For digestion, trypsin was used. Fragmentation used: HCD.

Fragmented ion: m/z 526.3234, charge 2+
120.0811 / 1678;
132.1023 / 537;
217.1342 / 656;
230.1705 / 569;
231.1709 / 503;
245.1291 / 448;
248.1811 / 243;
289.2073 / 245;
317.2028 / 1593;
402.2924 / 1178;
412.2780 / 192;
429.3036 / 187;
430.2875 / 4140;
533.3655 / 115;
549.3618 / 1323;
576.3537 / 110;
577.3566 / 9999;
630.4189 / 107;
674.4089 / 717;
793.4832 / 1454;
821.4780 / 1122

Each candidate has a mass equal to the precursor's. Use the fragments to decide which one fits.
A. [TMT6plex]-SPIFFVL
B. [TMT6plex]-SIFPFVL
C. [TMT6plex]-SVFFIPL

B fits best. Matched b and y fragment ions: 5 for A, 7 for B and 2 for C.

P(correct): 0.99
Labelled peaks: 132.1023 [y1], 231.1709 [y2], 317.2028 [b1], 430.2875 [b2], 577.3566 [b3], 674.4089 [b4], 821.4780 [b5], 412.2780 [b2-H2O], 289.2073 [a1], 402.2924 [a2], 549.3618 [a3], 793.4832 [a5], 217.1342 [int(FP-CO)], 245.1291 [int(FP)], 120.0811 [immonium F], 230.1705 [tag ion]